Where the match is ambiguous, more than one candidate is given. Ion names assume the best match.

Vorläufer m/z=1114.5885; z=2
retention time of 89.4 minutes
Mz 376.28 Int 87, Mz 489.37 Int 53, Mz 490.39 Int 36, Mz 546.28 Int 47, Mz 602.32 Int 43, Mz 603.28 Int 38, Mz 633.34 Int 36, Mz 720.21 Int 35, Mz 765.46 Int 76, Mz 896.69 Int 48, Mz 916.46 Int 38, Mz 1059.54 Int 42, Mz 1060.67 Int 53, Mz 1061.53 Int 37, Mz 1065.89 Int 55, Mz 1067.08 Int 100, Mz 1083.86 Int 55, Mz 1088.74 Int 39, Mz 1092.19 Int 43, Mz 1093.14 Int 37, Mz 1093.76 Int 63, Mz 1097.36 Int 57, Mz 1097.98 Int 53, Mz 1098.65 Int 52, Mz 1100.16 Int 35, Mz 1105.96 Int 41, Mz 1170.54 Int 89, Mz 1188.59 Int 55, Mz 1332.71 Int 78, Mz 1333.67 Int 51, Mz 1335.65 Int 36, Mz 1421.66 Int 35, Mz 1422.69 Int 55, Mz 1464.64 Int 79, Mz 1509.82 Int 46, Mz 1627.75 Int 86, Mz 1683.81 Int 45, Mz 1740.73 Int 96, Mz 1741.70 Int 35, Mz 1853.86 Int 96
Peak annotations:
- y1 +K[TMT6plex], 376.28
- y2 +L, 489.37
- y3 +L, 602.32
- y4 +Y, 765.46
- y5 +M, 896.69
- y6 +Y, 1059.54
- y9 +SFQ, 1421.66
- b3 +[TMT6plex]-SQT, 546.28
- b4 +S, 633.34
- b10, 1332.71
- prec-H2O(2+), 1105.96
- b10 13C, 1333.67
ID: [TMT6plex]-SQTSSSSFQYMYLLK[TMT6plex] (almost certain)
Calculated monoisotopic mass: 2227.1601 Da | Backbone bonds with an ion: 9 of 14 | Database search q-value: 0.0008 | From protein: Fibrinogen beta chain (FGB, P02675) | Residues: 138-152

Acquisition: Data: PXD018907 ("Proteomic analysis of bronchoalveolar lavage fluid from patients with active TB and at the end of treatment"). Taxonomy: Homo sapiens. The peptides come from proteins digested with trypsin. Instrument: Orbitrap Fusion Lumos; fragmentation: CID. Fragments were measured at unit resolution, so match them within 0.5 m/z.